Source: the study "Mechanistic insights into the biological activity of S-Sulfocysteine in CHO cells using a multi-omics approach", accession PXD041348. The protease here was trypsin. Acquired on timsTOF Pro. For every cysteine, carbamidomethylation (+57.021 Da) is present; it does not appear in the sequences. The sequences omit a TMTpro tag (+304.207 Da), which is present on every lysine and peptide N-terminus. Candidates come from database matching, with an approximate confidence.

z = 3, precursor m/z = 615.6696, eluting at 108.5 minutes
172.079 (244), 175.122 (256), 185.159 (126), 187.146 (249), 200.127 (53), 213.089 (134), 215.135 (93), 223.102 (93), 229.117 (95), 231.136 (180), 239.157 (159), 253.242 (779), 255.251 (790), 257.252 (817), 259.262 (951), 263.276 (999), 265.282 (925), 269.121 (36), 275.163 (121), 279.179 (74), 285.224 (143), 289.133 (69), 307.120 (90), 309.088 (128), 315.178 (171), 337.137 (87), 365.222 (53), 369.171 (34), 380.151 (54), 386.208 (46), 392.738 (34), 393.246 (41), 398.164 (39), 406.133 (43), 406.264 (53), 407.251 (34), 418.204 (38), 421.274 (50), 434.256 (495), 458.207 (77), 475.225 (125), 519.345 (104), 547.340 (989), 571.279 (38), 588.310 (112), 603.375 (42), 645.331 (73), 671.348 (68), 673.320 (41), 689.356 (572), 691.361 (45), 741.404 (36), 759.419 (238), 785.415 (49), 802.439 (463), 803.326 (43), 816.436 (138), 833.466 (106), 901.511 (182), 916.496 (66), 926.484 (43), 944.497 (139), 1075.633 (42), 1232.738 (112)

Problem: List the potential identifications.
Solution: ELPDGQVITIGNER
Estimated confidence: very high

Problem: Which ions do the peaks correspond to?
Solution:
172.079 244 ?
175.122 256 ?
185.159 126 ?
187.146 249 ?
200.127 53 ?
213.089 134 ?
215.135 93 ?
223.102 93 ?
229.117 95 ?
231.136 180 ?
239.157 159 ?
253.242 779 ?
255.251 790 ?
257.252 817 ?
259.262 951 ?
263.276 999 ?
265.282 925 ?
269.121 36 ?
275.163 121 ?
279.179 74 ?
285.224 143 ?
289.133 69 ?
307.120 90 ?
309.088 128 ?
315.178 171 ?
337.137 87 ?
365.222 53 ?
369.171 34 ?
380.151 54 ?
386.208 46 ?
392.738 34 ?
393.246 41 ?
398.164 39 PDGQ internal
406.133 43 ?
406.264 53 a1
407.251 34 ?
418.204 38 y3
421.274 50 ?
434.256 495 b1
458.207 77 ?
475.225 125 y4
519.345 104 a2
547.340 989 b2
571.279 38 y5-NH3
588.310 112 y5
603.375 42 ?
645.331 73 ?
671.348 68 y6-H2O
673.320 41 ?
689.356 572 y6
691.361 45 ?
741.404 36 b4-H2O
759.419 238 b4
785.415 49 y7-NH3
802.439 463 y7
803.326 43 ?
816.436 138 b5
833.466 106 ?
901.511 182 y8
916.496 66 ?
926.484 43 b6-H2O
944.497 139 b6
1075.633 42 ?
1232.738 112 ?

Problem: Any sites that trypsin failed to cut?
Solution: No missed sites.